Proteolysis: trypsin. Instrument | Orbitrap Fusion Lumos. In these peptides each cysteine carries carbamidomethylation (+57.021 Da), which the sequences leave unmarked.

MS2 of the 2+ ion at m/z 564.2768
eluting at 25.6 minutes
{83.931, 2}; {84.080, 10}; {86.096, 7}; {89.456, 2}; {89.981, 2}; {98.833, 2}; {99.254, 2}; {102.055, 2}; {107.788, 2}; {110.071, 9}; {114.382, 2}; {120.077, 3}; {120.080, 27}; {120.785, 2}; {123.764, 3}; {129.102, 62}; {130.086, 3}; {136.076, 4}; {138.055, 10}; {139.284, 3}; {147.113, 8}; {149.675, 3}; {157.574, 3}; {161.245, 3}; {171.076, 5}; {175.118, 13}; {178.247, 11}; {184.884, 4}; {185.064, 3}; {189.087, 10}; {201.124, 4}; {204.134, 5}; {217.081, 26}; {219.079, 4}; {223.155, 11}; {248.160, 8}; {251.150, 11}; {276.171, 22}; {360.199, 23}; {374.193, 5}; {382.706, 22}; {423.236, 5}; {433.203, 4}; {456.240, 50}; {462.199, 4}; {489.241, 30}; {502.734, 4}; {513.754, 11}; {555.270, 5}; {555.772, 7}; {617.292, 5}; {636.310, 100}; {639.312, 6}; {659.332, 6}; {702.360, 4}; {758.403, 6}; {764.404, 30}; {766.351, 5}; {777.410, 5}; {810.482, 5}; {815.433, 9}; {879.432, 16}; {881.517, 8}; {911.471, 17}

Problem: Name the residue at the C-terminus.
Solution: Arginine, R.

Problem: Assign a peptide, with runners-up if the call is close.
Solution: TDFKFEGQR, 99%

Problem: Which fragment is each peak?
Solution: 84.080 -> immonium K-17, 102.055 -> immonium E, 120.080 -> immonium F, 175.118 -> y1, 189.087 -> a2, 217.081 -> b2, 276.171 -> internal FK, 360.199 -> y3, 374.193 -> y6-17^2+, 382.706 -> y6^2+, 423.236 -> internal FKF, 456.240 -> y7^2+, 462.199 -> internal FEGQ, 489.241 -> y4, 513.754 -> y8^2+, 555.270 -> parent-18^2+, 636.310 -> y5, 639.312 -> b5, 764.404 -> y6, 911.471 -> y7

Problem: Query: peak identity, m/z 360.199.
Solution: The ion at m/z 360.199 is y3, corresponding to the last 3 residues (GQR), charge 1+.

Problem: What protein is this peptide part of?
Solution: Phosphoribosylaminoimidazole-succinocarboxamide synthase (purC, A0A2M8TSY7), residues 7 to 15.